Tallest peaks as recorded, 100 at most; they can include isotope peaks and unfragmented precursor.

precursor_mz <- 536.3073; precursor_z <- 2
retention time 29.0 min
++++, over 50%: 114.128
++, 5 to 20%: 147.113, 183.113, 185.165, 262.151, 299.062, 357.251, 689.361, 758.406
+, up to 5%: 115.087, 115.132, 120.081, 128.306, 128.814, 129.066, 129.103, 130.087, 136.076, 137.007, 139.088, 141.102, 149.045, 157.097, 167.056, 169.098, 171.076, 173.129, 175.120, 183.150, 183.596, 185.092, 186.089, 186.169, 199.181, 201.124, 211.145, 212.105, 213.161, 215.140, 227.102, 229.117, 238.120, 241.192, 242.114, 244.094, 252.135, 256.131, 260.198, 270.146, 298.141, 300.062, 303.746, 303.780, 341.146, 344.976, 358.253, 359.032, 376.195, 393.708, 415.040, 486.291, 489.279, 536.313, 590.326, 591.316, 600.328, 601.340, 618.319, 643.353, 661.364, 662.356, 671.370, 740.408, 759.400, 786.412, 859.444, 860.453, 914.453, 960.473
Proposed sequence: VLTSAGGEPLK
Certainty: near certain
Chemical formula: C47H82N12O16
Precursor error: +2.7 ppm
Intensity explained: 24%
Order not fixed by the main ion series: V1-L2
Ion assignments:
- y1-H2O, 129.103
- y1-NH3, 130.087
- y1, 147.113
- a2, 185.165
- int. AGG, 186.089
- a2 13C, 186.169
- b2, 213.161
- int. GGE, 244.094
- y2, 260.198
- int. GGEP, 341.146
- y3, 357.251
- y3 13C, 358.253
- y4, 486.291
- y6, 600.328
- y7, 671.370
- y8-H2O, 740.408
- y8, 758.406
- y9, 859.444
- y9 13C, 860.453

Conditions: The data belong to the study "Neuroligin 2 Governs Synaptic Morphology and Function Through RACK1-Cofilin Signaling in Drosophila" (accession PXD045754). Derived from Drosophila melanogaster. Proteins were subjected to digestion with trypsin. The peptide ions were fragmented by HCD; the mass spectrometer was Q Exactive.